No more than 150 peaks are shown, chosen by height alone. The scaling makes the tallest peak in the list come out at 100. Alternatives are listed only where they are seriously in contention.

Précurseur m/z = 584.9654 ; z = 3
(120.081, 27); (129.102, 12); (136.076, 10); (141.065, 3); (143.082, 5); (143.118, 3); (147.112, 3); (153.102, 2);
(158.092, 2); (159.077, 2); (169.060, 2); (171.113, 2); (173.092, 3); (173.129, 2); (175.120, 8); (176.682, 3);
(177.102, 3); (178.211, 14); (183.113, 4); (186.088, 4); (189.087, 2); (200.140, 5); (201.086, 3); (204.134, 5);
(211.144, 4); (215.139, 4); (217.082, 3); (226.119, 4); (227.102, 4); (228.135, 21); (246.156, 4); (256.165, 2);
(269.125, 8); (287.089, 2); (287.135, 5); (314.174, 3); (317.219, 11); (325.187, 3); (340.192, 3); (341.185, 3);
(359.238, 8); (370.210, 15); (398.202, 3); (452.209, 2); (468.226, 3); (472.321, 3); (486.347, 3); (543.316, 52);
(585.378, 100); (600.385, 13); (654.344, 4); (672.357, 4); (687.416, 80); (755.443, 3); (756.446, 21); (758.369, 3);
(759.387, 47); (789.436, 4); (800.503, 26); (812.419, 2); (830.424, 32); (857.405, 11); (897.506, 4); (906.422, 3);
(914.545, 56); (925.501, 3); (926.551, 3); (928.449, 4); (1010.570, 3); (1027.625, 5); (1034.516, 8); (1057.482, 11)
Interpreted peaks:
- 120.081: immonium F
- 129.102: y1-18
- 136.076: immonium Y
- 147.112: y1
- 158.092: a2
- 169.060: b2-17
- 186.088: b2
- 204.134: y2
- 228.135: int GLG
- 269.125: b3-18
- 287.135: b3
- 317.219: y3
- 543.316: y5
- 654.344: y6-18
- 672.357: y6
- 759.387: y7
- 812.419: y8-18
- 830.424: y8
- 1034.516: y10
Call: ANTVYGLGFASEPELGK
ID confidence: firm, 99%
Alternatives: none
Mods: none | Chemical formula: C79H121N19O26 | Monoisotopic mass: 1751.8730 Da | Precursor error: +0.8 ppm | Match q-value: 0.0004 | Measured neutral mass: 1751.874 Da | Stretches of unproven order: A1-N2, V4-L7, G8-F9, P13-E14

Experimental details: Species listed for the study: Spodoptera frugiperda and Trichoplusia ni. Sample conditions: strain: High Five; material: cells; extract: tryptic peptides, high pH reversed-phase prefractionated; method: MaxQuant Andromeda peak list, HCD FTMS. Peptides were produced with trypsin as the protease. Peaks come from MaxQuant's processed lists, in which most multiply charged fragments are given as 1+.